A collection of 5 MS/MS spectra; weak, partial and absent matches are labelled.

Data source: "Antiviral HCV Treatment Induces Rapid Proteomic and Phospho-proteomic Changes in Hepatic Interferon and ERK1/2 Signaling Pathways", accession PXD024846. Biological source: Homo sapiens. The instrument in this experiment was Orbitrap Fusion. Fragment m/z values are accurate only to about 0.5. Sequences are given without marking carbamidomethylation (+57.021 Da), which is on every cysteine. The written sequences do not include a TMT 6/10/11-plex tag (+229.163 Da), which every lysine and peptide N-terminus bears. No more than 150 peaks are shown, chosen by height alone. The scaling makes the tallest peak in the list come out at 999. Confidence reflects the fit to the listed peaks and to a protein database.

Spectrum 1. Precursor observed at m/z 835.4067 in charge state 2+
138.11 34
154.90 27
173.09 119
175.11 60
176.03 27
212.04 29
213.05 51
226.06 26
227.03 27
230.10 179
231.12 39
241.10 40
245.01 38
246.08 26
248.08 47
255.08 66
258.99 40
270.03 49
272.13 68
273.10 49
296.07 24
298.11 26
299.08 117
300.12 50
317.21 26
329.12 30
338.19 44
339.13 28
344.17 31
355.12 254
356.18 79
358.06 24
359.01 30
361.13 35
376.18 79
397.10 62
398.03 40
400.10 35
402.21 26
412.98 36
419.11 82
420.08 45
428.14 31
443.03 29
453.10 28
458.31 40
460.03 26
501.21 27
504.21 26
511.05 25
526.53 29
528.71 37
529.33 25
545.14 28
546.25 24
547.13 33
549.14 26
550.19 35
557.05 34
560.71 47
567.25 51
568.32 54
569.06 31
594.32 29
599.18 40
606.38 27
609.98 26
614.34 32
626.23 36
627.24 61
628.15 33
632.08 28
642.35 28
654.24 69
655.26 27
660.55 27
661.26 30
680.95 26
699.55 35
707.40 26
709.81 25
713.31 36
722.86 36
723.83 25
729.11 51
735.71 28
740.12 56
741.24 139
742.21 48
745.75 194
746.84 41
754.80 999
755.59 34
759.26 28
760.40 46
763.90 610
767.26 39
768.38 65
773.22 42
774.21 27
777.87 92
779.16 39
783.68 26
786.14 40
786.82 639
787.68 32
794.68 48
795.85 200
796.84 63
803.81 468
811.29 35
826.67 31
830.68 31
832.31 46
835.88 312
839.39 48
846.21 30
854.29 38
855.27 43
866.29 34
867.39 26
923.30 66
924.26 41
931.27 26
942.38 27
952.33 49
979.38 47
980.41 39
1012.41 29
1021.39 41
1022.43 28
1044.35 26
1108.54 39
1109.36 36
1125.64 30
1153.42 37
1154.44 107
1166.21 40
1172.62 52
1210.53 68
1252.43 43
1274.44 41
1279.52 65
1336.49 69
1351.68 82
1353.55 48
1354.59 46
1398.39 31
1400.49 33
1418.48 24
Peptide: unidentified

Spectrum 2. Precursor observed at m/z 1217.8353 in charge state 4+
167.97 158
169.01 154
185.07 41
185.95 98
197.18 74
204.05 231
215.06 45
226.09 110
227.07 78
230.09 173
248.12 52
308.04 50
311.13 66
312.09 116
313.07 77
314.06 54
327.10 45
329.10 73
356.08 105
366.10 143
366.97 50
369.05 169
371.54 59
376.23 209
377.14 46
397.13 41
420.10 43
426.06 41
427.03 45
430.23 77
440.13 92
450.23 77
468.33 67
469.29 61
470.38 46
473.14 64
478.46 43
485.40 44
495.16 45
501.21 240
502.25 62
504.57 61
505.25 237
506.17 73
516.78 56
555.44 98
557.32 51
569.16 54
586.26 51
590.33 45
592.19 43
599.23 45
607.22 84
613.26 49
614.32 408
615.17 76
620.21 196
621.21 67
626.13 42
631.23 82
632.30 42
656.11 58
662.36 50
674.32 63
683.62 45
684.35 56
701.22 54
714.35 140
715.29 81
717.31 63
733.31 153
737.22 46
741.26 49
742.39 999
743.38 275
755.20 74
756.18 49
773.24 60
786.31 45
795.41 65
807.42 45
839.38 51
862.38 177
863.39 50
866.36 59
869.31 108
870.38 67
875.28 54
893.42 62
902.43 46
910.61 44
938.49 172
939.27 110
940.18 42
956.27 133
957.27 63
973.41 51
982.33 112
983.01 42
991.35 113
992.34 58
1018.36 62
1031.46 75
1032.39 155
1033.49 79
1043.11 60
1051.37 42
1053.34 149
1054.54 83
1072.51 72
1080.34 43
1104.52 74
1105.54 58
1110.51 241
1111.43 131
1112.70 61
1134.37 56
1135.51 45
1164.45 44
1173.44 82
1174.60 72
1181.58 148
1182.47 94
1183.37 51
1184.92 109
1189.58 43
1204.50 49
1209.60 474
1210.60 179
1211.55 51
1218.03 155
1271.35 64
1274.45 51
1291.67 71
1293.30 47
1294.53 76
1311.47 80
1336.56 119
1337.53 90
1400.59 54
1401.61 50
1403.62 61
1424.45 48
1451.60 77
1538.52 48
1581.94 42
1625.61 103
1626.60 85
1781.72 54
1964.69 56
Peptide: VTALQPVDGVPPDSASEANSPEELSSPAGISSDYS[Phospho]LEEIDEK
P(correct): 40%
Not ruled out: VTALQPVDGVPPDSASEANS[Phospho]PEELSSPAGISSDYSLEEIDEK, 20%; VTALQPVDGVPPDSASEANSPEELSS[Phospho]PAGISSDYSLEEIDEK, 10%; VTALQPVDGVPPDSASEANSPEELSSPAGIS[Phospho]SDYSLEEIDEK, 10%
Same sequence; the site is what is uncertain.
Ion assignments for the first candidate:
- 376.23: y1
- 505.25: y2
- 620.21: y3
- 733.31: y4
- 862.38: y5
- 991.35: y6
- 1104.52: y7
- 329.10: b1
- 430.23: b2
- 501.21: b3
- 614.32: b4
- 742.39: b5
- 839.38: b6
- 938.49: b7
- 1110.51: b9
- 1209.60: b10
- 1403.62: b12
- 973.41: y6-H2O
- 1173.44: y8-H3PO4
- 1336.56: y9-H3PO4
- 1451.60: y10-H3PO4
- 1625.61: y12-H3PO4
- 714.35: a5
- 1181.58: a10
- 377.14: y1 13C
- 502.25: b3 13C
- 506.17: y2 13C
- 615.17: b4 13C
- 621.21: y3 13C
- 743.38: b5 13C
- 863.39: y5 13C
- 992.34: y6 13C
- 1105.54: y7 13C
- 1111.43: b9 13C
- 1174.60: y8-H3PO4 13C
- 1210.60: b10 13C
- 1337.53: y9-H3PO4 13C
- 1626.60: y12-H3PO4 13C

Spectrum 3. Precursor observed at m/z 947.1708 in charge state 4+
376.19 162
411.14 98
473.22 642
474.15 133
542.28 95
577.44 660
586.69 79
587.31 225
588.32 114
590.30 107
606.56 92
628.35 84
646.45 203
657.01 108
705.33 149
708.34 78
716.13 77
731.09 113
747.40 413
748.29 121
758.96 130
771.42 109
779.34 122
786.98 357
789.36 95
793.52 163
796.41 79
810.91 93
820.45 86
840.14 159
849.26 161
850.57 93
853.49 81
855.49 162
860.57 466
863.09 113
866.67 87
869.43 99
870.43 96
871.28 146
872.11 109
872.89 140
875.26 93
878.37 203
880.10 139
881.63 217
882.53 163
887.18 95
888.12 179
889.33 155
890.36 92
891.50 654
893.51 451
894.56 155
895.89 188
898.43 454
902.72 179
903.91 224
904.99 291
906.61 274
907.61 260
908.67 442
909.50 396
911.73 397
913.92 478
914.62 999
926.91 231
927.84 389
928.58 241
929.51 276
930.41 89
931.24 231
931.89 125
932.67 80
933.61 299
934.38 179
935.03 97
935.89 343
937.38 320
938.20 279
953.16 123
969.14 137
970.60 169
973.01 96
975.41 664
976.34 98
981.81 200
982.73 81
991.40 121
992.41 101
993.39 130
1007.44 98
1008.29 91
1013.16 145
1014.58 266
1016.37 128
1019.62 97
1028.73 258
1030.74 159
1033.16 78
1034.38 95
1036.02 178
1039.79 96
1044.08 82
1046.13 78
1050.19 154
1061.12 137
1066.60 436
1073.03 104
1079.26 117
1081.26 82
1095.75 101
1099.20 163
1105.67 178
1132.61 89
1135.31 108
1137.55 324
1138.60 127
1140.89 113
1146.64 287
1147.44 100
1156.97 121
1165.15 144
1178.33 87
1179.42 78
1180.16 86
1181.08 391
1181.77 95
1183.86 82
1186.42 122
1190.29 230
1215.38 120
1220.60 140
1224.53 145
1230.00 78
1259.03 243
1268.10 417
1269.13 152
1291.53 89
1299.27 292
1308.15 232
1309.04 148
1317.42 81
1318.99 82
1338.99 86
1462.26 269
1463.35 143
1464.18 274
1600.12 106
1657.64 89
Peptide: RSSM[Oxidation]SSCGS[Phospho]SGYFSSS[Phospho]PTLSSSPPVLCNPK
P(correct): 15%
Not ruled out: RSSM[Oxidation]SSCGSS[Phospho]GYFSSS[Phospho]PTLSSSPPVLCNPK, 15%; RSSM[Oxidation]SS[Phospho]CGSSGYFSSS[Phospho]PTLSSSPPVLCNPK, 5%; RSSM[Oxidation]S[Phospho]SCGSSGYFSSS[Phospho]PTLSSSPPVLCNPK, 5%
Same sequence; the site is what is uncertain.
Ion assignments for the first candidate:
- 376.19: y1
- 587.31: y3
- 747.40: y4
- 860.57: y5
- 577.44: y8²⁺
- 708.34: y11²⁺
- 786.98: b12²⁺
- 1186.42: b19²⁺
- 1230.00: b20²⁺
- 1600.12: b27²⁺
- 542.28: b3-H2O
- 898.43: b15-H3PO4²⁺
- 1137.55: b19-H3PO4²⁺
- 1181.08: b20-H3PO4²⁺
- 1224.53: b21-H3PO4²⁺
- 1268.10: b22-H3PO4²⁺
- 473.22: y2 or b2
- 588.32: y3 13C
- 748.29: y4 13C

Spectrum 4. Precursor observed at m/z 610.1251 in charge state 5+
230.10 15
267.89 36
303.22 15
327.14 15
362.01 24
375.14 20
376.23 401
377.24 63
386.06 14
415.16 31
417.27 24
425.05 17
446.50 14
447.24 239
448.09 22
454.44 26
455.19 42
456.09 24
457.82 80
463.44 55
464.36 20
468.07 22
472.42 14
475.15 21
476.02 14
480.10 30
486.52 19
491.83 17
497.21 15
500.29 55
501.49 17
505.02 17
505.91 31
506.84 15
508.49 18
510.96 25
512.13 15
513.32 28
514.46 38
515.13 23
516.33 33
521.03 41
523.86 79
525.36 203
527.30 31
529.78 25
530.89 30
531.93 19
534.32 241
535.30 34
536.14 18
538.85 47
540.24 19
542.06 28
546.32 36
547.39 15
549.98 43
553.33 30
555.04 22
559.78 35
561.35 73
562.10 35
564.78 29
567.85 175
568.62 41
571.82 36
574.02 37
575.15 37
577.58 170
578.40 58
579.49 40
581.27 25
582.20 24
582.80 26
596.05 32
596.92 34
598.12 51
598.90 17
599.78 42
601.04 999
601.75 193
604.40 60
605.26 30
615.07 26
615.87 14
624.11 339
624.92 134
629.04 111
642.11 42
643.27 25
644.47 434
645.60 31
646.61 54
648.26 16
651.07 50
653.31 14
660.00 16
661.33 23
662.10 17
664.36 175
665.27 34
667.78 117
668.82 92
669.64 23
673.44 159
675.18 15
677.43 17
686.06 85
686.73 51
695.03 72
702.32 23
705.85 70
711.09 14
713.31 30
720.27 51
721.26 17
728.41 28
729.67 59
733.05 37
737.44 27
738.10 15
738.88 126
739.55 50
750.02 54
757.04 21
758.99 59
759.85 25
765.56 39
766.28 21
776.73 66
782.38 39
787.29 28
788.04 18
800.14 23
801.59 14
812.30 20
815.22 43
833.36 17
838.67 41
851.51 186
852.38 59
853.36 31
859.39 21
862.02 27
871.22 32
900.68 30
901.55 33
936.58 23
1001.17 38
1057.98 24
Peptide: SPRPTS[Phospho]APAITQGQVAEGGVLDASAK
P(correct): 50%
Not ruled out: S[Phospho]PRPTSAPAITQGQVAEGGVLDASAK, 20%; SPRPTSAPAIT[Phospho]QGQVAEGGVLDASAK, 15%; SPRPT[Phospho]SAPAITQGQVAEGGVLDASAK, 10%
Same sequence; the site is what is uncertain.
From protein: Protein 4.1 (EPB41, P11171)
Organism: Homo sapiens
Ion assignments for the first candidate:
- 376.23: y1
- 447.24: y2
- 534.32: y3
- 624.11: y11²⁺
- 673.44: y12²⁺
- 644.47: b10²⁺
- 851.51: b14²⁺
- 686.06: b11-H2O²⁺
- 738.88: b13-H3PO4²⁺
- 377.24: y1 13C
- 448.09: y2 13C
- 535.30: y3 13C

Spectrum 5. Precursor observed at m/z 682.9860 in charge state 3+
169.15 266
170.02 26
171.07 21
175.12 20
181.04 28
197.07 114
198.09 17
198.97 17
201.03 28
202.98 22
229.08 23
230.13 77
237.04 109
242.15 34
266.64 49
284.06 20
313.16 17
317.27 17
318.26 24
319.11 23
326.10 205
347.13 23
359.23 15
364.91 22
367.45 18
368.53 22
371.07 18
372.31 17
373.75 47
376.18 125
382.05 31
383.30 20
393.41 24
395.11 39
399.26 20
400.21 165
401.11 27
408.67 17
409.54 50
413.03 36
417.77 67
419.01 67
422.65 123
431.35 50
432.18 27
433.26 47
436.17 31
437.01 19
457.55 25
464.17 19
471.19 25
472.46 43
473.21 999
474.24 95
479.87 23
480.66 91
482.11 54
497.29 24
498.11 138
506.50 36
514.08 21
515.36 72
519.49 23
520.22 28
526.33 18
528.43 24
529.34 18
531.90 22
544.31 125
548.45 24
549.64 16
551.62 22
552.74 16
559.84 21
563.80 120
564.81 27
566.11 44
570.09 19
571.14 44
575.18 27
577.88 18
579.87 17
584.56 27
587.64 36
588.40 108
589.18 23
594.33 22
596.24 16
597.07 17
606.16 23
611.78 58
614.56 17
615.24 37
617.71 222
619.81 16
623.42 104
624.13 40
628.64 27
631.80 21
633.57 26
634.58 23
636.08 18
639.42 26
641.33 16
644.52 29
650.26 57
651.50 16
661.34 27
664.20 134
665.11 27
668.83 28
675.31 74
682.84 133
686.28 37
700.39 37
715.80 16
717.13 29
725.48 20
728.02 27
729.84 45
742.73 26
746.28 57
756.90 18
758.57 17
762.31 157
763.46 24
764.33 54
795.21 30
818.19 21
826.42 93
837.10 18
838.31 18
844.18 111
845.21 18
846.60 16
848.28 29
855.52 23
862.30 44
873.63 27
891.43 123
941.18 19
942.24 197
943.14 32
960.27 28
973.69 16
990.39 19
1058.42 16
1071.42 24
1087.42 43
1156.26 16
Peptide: ST[Phospho]PS[Phospho]PTPVESSDPK
P(correct): 55%
Not ruled out: S[Phospho]TPS[Phospho]PTPVESSDPK, 25%; STPS[Phospho]PT[Phospho]PVESSDPK, 10%
Same sequence; the site is what is uncertain.
From protein: Zinc finger protein 358 (ZNF358, Q9NW07)
Organism: Homo sapiens
Ion assignments for the first candidate:
- 376.18: y1
- 473.21: y2
- 237.04: y2²⁺
- 588.40: y3
- 675.31: y4
- 762.31: y5
- 891.43: y6
- 1087.42: y8
- 544.31: y8²⁺
- 498.11: b2
- 960.27: b6
- 400.21: b2-H3PO4
- 497.29: b3-H3PO4
- 664.20: b4-H3PO4
- 862.30: b6-H3PO4
- 942.24: b6-H2O
- 1058.42: b8-H3PO4
- 480.66: b7-H3PO4²⁺ or b6²⁺
- 401.11: b2-H3PO4 13C
- 474.24: y2 13C
- 665.11: b4-H3PO4 13C
- 763.46: y5 13C
- 943.14: b6-H2O 13C